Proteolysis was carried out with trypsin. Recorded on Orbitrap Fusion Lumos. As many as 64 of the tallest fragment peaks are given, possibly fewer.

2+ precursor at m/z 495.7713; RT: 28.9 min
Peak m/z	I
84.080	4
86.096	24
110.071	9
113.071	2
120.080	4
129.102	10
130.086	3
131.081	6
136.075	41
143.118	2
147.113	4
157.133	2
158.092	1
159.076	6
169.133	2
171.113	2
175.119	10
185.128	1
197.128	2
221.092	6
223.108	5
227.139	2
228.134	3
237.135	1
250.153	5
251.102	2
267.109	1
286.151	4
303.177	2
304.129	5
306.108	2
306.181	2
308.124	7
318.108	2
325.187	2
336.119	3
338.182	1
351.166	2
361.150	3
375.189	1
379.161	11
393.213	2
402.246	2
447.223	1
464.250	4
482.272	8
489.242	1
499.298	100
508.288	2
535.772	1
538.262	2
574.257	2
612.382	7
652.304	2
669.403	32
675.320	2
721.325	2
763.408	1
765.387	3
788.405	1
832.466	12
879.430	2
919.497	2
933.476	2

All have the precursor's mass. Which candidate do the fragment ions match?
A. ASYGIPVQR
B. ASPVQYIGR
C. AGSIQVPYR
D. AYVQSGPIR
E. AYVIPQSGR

Choice A (ASYGIPVQR). b and y ions with a match: 11 for A, 5 for B, 3 for C, 2 for D and 3 for E.

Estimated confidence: secure, 99%
Labelled peaks: {"86.10": "L/I immonium", "131.08": "a2", "136.08": "Y immonium", "143.12": "int. GI-CO", "158.09": "y1-NH3", "159.08": "b2", "169.13": "int. PV-CO", "171.11": "int. GI", "175.12": "y1", "197.13": "int. PV", "221.09": "int. YG", "223.11": "int. SY-CO", "228.13": "int. VQ", "250.15": "y4++", "251.10": "int. SY", "286.15": "y2-NH3", "303.18": "y2", "304.13": "b3-H2O", "308.12": "int. SYG", "325.19": "int. PVQ", "351.17": "a4", "361.15": "b4-H2O", "379.16": "b4", "402.25": "y3", "482.27": "y4-NH3", "499.30": "y4", "612.38": "y5", "669.40": "y6", "832.47": "y7", "919.50": "y8"}